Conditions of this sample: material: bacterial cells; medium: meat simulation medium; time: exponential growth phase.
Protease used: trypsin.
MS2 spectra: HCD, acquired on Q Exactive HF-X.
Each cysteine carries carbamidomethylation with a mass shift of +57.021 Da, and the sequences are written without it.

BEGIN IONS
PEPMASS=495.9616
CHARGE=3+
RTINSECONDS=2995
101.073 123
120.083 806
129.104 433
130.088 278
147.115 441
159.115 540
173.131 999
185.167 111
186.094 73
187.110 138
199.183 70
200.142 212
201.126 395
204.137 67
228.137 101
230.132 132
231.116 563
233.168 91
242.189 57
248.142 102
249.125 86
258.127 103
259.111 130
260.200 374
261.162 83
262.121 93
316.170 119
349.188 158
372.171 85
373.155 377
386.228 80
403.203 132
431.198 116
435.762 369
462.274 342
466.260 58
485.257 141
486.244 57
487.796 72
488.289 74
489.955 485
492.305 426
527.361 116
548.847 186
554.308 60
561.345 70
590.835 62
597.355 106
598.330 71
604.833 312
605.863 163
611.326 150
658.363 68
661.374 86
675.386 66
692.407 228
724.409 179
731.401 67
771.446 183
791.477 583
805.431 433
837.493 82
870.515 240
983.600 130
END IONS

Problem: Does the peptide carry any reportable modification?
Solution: No.

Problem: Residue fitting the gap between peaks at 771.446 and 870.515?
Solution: Spacing 99.069 -> valine (V), residue mass 99.068.

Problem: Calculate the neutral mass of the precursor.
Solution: 1484.863 Da, calculated as (m/z − 1.00728) × 3.

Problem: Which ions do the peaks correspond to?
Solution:
- 101.073: a1
- 120.083: F immonium
- 129.104: y1-H2O
- 130.088: y1-NH3
- 147.115: y1
- 200.142: NL-CO internal
- 228.137: NL internal
- 242.189: y2-H2O
- 248.142: a2
- 258.127: b2-H2O
- 259.111: b2-NH3
- 260.200: y2
- 262.121: FN internal
- 372.171: b3-H2O
- 373.155: b3-NH3
- 386.228: y6^2
- 435.762: y7^2
- 485.257: b4-H2O
- 486.244: b4-NH3
- 489.955: p-H2O^3
- 492.305: y8^2
- 548.847: y9^2
- 597.355: y10-NH3^2
- 604.833: b10-H2O^2
- 661.374: b11-H2O^2
- 771.446: y6
- 870.515: y7
- 983.600: y8

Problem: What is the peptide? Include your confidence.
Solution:
1. QFNLLVERPELK (prob. 0.99)

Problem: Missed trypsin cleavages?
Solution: There are none.

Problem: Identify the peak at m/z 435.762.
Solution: The peak at m/z 435.762 comes from y7^2, that is, the last 7 residues (VERPELK), charge 2+.

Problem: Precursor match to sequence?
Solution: Taking 495.9523 as the calculated m/z, the error equals +18.7 ppm.